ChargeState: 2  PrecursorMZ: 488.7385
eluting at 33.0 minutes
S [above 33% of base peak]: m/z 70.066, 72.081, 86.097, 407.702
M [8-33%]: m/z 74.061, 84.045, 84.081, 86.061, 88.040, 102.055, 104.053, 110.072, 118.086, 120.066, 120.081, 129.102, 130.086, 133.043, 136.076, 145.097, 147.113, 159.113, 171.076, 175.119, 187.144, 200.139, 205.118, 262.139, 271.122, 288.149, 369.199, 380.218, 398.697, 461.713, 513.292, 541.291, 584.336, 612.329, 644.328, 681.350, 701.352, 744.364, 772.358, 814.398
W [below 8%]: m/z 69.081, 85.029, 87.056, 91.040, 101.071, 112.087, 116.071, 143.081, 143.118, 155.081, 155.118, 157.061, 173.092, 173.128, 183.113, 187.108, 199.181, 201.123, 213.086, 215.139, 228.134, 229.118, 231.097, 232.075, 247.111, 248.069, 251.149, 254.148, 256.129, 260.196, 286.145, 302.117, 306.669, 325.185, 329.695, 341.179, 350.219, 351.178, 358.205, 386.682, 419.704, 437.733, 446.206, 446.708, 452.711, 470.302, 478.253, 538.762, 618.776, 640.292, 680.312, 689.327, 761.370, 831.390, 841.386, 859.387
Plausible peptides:
1) MRPGVAC(cam)SV (probable)
Formula: C39H69N13O12S2
Mass error: -0.6 ppm
Explained intensity: 27%
Bond coverage: 5 of 8
Taxon: Homo sapiens
Observed mass: 975.462 Da
Specificity: one end was not made by the enzyme
Order not shown by the fragments: M1-R2, P3-V5
Fragment matches: 118.086 is y1 | 205.118 is y2 | 689.327 is y7 | 288.149 is b2 | 541.291 is b5 | 612.329 is b6 | 306.669 is b6^2 | 772.358 is b7 | 386.682 is b7^2 | 859.387 is b8 | 187.108 is y2-H2O | 271.122 is b2-NH3 | 841.386 is b8-H2O | 513.292 is a5 | 584.336 is a6 | 744.364 is a7 | 831.390 is a8 | 228.134 is internal GVA | 254.148 is internal PGV | 325.185 is internal PGVA | 70.066 is P immonium | 72.081 is V immonium | 104.053 is M immonium | 112.087 is R-NH3 immonium | 133.043 is C(cam) immonium

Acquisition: Taxon: Homo sapiens. Sample conditions: material: healthy skin; clinical group: healthy volunteer. Protease used: trypsin. Instrument: Q Exactive; fragmentation: HCD.